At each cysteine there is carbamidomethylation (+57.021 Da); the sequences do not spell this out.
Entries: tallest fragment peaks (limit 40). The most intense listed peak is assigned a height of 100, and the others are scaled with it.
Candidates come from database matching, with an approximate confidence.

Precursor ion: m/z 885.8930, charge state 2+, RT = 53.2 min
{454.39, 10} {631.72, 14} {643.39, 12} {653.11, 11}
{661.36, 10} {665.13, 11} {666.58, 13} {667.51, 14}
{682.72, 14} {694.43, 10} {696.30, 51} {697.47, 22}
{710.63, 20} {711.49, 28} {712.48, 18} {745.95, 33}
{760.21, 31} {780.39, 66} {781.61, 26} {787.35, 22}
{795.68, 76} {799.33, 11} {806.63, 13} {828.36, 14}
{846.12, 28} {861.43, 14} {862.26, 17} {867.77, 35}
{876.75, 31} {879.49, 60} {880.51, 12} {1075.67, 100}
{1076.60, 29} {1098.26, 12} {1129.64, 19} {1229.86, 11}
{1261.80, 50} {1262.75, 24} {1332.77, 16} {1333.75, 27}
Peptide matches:
  FMDRDDVPVWAGEAY	almost certain
Calculated monoisotopic mass: 1769.7719 Da | Error: -0.3 ppm | Bonds covered: 7 of 14 | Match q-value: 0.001 | From protein: Inosineuridine preferring nucleoside hydrolase family protein (ACA1_101060, L8GG65) | Precursor neutral mass: 1769.771 Da | Residues the ladder does not order: F1-D6, G12-E13, A14-Y15
Fragment ions: 631.72 [b10++], 696.30 [y6], 697.47 [y6 iso1], 760.21 [b13++], 780.39 [b6], 795.68 [y7], 861.43 [b7-H2O], 876.75 [p-H2O++], 879.49 [b7], 880.51 [b7 iso1], 1075.67 [b9], 1076.60 [b9 iso1], 1261.80 [b10], 1262.75 [b10 iso1], 1332.77 [b11]

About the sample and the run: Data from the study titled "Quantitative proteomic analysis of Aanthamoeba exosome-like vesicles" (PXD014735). Biological source: Acanthamoeba castellanii. Experimental condition: strain: ATCC 30010; material: extracellular vesicles from culture supernatant; medium: PYG medium (proteose peptone yeast extract glucose); extract: exosome-like vesicle protein, trypsin digest, desalted. The proteins were cleaved with trypsin. Measured on LTQ Orbitrap (CID). Low-resolution MS/MS; allow 0.5 m/z on fragment masses.